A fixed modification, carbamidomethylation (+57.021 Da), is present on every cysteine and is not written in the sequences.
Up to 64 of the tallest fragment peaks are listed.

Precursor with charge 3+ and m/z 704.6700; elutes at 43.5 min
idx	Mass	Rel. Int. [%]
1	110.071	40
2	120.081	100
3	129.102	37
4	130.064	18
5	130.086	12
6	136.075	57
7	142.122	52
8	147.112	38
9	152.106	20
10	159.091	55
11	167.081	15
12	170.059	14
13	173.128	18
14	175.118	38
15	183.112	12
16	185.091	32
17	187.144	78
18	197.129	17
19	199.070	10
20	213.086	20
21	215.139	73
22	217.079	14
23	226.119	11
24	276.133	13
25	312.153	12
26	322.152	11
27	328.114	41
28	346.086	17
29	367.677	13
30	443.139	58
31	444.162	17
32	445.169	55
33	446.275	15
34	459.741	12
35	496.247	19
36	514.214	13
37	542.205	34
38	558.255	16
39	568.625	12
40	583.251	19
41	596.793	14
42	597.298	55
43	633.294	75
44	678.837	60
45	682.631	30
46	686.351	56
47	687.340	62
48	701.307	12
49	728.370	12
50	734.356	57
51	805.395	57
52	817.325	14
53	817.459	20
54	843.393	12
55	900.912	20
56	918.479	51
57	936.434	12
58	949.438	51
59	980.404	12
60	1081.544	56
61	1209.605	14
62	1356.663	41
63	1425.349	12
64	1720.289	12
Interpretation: LTPDDDVFQYLAHTYASR (prob. 99%)
PTMs: none
Intensity explained: 63%
Species: Homo sapiens
Measured neutral mass: 2110.988 Da
Assigned peaks:
y1 175.118
y4 496.247
y5 597.298
y6 734.356
y6++ 367.677
y7 805.395
y8 918.479
y8++ 459.741
y9 1081.544
y10 1209.605
y11 1356.663
y11++ 678.837
y12++ 728.370
y14++ 843.393
y15++ 900.912
y16++ 949.438
y16+++ 633.294
b2 215.139
y10-NH3++ 596.793
b2-H2O 197.129
a2 187.144
PD-CO internal 185.091
PD internal 213.086
FQ internal 276.133
PDD internal 328.114
DDD internal 346.086
PDDD internal 443.139
PDDDV internal 542.205
immonium H 110.071
immonium F 120.081
immonium Y 136.075

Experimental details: The sample originates from Homo sapiens. Conditions of this sample: material: urine; clinical group: healthy; extract: protein fraction (ultrafiltration retentate, digested); fraction: fraction 6; method: LC-MS/MS, Q Exactive. Method used for fragmentation: HCD.